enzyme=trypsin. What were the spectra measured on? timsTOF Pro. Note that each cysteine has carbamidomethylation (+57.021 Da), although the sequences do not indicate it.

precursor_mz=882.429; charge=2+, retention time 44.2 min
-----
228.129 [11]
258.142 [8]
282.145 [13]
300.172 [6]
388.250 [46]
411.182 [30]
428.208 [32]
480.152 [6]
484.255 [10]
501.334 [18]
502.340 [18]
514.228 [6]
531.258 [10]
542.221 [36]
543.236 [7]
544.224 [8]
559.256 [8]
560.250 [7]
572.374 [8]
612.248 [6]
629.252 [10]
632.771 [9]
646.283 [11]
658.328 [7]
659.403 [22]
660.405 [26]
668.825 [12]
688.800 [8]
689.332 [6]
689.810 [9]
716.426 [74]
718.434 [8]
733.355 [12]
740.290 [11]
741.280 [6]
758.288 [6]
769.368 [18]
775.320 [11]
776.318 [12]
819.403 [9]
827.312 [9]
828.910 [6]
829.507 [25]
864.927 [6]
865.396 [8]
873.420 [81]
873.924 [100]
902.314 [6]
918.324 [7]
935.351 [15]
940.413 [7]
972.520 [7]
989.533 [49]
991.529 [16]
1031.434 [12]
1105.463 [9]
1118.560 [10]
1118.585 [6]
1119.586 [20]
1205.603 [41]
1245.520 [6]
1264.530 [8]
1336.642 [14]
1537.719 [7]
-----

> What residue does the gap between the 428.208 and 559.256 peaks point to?
They sit 131.048 apart, and that matches methionine (M) (residue mass 131.040).

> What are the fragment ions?
y3 +IQK (388.250); y4 +L (501.334); y5 +A (572.374); y6 +S (659.403); y7 +G (716.426); y8 +L (829.507); y9 +C (989.533); y10 +E (1118.585); y11 +S (1205.603); y12 +M (1336.642); y12++ (668.825); y13++ +E (733.355); b2 +QV (228.129); b4 +AE (428.208); b5 +M (559.256); b6 +S (646.283); b7 +E (775.320); b8 +C (935.351); b10 +LG (1105.463); y2-NH3 (258.142); y9-NH3 (972.520); b3-NH3 (282.145); b4-NH3 (411.182); b5-NH3 (542.221); b6-NH3 (629.252); b7-NH3 (758.288); b8-NH3 (918.324); b9-NH3 (1031.434); b12-H2O (1245.520); a5 (531.258); precursor-H2O++ (873.420); precursor-NH3++ (873.924)

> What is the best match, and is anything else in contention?
#1 QVAEMSECLGSALIQK | 99%

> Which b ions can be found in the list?
b2, b4, b5, b6, b7, b8 and b10.